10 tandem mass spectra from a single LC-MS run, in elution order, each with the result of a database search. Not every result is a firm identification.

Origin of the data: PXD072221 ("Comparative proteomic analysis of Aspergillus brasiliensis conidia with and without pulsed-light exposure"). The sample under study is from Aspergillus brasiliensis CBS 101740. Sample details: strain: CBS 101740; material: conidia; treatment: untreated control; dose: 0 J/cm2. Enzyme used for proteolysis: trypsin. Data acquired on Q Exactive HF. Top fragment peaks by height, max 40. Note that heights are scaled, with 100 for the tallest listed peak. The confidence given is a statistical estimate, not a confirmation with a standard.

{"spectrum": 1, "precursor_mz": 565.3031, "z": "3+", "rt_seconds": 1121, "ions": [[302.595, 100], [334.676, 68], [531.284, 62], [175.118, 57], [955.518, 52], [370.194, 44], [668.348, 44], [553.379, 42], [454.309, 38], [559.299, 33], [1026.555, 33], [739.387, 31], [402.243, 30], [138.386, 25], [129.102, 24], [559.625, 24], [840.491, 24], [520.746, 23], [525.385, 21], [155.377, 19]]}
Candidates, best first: {"RIIAVTGEDAHEVQR": "almost certain"}
Taxon: Aspergillus brasiliensis
Peak identities:
y1: 175.118
y5++: 334.676
y6++: 370.194
y3: 402.243
b4: 454.309
y9++: 520.746
a5: 525.385
y4: 531.284
b5: 553.379
prec-H2O+++: 559.299
prec-NH3+++: 559.625
y5: 668.348
y6: 739.387
b8: 840.491
b9: 955.518
b10: 1026.555

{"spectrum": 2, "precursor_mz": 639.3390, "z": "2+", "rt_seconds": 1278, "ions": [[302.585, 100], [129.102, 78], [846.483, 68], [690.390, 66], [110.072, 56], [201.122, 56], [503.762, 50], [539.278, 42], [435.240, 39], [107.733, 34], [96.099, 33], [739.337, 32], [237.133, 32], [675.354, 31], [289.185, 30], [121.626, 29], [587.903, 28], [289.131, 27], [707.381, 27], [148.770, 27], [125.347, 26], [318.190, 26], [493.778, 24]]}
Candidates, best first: {"LSAC[Carbamidomethyl]GVAAIC[Carbamidomethyl]KK": "highly likely"}
Taxon: Aspergillus brasiliensis
Peak identities:
y1-H2O: 129.102
b2: 201.122
y3: 435.240
y9++: 503.762
y10++: 539.278
y6: 690.390
y8: 846.483

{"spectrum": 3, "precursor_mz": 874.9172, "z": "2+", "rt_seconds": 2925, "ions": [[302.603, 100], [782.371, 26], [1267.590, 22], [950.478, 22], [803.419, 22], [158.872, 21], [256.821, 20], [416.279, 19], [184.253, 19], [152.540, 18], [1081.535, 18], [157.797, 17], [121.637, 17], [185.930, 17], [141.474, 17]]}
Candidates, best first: {"ANPAQADMFGNTDAVVK": "highly likely"}
Taxon: Aspergillus brasiliensis
Peak identities:
y4: 416.279
y15++: 782.371
y8: 803.419
y9: 950.478
y10: 1081.535
y12: 1267.590

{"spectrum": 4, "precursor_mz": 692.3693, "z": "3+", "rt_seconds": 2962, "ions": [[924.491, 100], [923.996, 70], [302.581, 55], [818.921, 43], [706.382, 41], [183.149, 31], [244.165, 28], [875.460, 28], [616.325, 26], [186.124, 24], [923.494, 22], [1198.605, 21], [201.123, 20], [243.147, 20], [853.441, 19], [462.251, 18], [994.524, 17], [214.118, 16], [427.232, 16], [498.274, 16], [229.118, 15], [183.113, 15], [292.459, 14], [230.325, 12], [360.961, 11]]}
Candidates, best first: {"IDPLGIRGEAEAFGYNKPK": "highly likely"}
Taxon: Aspergillus brasiliensis
Peak identities:
a2: 201.123
b2: 229.118
y2: 244.165
y7++: 427.232
y17+++: 616.325
y6: 706.382
y15++: 818.921
y7: 853.441
y16++: 875.460
y17++: 923.996
y8: 924.491

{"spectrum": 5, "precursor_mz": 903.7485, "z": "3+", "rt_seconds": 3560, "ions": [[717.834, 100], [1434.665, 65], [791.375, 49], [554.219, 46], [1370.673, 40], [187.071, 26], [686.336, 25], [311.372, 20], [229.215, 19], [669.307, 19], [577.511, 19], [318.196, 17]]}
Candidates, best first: {"EAGENAQIEWFPC[Carbamidomethyl]DM[Oxidation]GNLNEIKK": "about even"}
Peak identities:
internal GE: 187.071
b6-H2O: 554.219
y11++: 669.307
y12++: 717.834
y13++: 791.375
y12-CH4SO: 1370.673
y12: 1434.665

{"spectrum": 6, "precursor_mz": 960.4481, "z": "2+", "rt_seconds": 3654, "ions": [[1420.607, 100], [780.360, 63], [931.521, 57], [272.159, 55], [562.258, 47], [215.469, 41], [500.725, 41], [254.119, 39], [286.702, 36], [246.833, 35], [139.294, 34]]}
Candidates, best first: {"SLAVEPNNEWFASGAGDR": "about even"}
Peak identities:
b3: 272.159
y6: 562.258
y8: 780.360
y13: 1420.607

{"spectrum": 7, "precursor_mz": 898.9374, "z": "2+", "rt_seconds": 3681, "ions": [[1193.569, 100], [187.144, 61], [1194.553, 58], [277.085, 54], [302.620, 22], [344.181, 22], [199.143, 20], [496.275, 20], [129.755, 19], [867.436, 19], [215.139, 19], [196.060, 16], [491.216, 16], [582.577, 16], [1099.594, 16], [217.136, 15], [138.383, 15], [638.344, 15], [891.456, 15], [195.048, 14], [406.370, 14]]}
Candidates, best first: {"TIEM[Oxidation]LPDDQIESYVK": "highly likely"}
Taxon: Aspergillus brasiliensis
Peak identities:
a2: 187.144
b2: 215.139
internal EM[Oxidation]: 277.085
b3: 344.181
b4: 491.216
y4: 496.275
y10: 1193.569

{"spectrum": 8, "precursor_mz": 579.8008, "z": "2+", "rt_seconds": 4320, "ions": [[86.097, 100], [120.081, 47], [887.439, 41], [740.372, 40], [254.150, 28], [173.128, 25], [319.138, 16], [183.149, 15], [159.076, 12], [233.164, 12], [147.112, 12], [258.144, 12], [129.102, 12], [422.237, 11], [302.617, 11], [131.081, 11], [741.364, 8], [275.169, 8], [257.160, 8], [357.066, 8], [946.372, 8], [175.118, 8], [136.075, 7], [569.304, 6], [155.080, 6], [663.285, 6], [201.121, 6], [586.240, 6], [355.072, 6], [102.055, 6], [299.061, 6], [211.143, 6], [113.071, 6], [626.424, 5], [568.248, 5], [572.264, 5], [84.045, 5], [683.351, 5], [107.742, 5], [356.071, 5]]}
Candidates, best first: {"ASLFGNFFQK": "almost certain"}
Taxon: Aspergillus brasiliensis
Peak identities:
immonium Q-NH3: 84.045
immonium L/I: 86.097
immonium F: 120.081
y1-H2O: 129.102
a2: 131.081
y1: 147.112
b2: 159.076
internal SL-CO: 173.128
internal SL: 201.121
b3-H2O: 254.150
y2-H2O: 257.160
y2-NH3: 258.144
y2: 275.169
internal FGN: 319.138
y3: 422.237
y4: 569.304
y5: 683.351
y6: 740.372
y7: 887.439

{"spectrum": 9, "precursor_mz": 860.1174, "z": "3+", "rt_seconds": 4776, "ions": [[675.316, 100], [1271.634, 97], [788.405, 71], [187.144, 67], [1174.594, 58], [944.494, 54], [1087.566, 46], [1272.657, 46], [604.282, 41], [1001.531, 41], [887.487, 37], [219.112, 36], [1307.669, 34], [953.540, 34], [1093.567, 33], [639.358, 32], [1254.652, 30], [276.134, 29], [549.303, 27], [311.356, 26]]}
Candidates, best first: {"FAGLIHPGILGC[Carbamidomethyl]APSAEVLAEWNR": "highly likely"}
Taxon: Aspergillus brasiliensis
Peak identities:
b2: 219.112
b3: 276.134
y4: 604.282
b6: 639.358
y5: 675.316
y6: 788.405
y7: 887.487
y9: 1087.566
y10: 1174.594
y11: 1271.634
b13: 1307.669

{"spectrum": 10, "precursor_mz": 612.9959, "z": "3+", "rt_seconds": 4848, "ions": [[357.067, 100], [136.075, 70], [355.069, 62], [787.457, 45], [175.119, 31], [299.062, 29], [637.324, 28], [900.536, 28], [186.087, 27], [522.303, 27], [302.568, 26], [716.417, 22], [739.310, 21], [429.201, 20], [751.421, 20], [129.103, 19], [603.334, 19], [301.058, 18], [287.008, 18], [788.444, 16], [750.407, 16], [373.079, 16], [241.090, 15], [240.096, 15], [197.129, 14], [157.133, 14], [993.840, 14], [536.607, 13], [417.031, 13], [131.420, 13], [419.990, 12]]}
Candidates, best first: {"GQYTPVGAYLAIDEIVK": "highly likely"}
Taxon: Aspergillus brasiliensis
Peak identities:
y1-H2O: 129.103
immonium Y: 136.075
b2: 186.087
y5: 603.334
y6: 716.417
y7: 787.457
y8: 900.536